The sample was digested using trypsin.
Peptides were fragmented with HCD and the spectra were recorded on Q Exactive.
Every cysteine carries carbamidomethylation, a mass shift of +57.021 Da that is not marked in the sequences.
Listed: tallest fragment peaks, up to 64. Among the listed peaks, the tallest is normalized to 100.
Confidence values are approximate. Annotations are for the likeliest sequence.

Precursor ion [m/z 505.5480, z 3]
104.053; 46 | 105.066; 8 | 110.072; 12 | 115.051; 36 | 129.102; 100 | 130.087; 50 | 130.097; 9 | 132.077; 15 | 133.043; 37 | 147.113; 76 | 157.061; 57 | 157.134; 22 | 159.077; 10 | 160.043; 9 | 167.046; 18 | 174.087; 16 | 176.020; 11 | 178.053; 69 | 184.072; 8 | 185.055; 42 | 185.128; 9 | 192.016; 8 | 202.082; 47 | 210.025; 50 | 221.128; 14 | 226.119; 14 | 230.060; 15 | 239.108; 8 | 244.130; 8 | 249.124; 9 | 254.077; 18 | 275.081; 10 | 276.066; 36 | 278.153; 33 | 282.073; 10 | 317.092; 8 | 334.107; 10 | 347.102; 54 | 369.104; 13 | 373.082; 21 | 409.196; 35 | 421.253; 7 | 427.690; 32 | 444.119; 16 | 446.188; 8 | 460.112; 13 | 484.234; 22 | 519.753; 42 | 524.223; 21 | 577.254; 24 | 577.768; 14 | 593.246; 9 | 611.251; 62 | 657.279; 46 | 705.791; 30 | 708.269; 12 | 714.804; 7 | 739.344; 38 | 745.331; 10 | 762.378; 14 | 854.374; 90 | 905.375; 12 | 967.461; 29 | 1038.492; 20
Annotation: 129.102 y1-H2O, 854.374 y7, 147.113 y1, 611.251 y5, 347.102 int CDA, 130.087 y1-NH3, 202.082 b2, 104.053 M immonium, 657.279 y11++, 185.055 b2-NH3, 519.753 y9++, 739.344 y6, 133.043 C(cam) immonium, 276.066 int CD, 409.196 y3, 278.153 y2, 427.690 y7++, 705.791 y12-NH3++, 967.461 y8, 157.134 int AI-CO, 484.234 y8++, 524.223 y4, 1038.492 y9, 174.087 a2, 460.112 b4-NH3, 275.081 int NC, 334.107 int SDM, 593.246 y5-H2O, 185.128 int AI, 184.072 b2-H2O, 446.188 int DKSD, 244.130 int DK
Top hit: SNCDAIDKSDMMK
P(correct): 99%
Molecular formula: C58H99N17O24S3
Calculated monoisotopic mass: 1513.6211 Da
Intensity explained: 66%
Backbone bonds with an ion: 10 of 12
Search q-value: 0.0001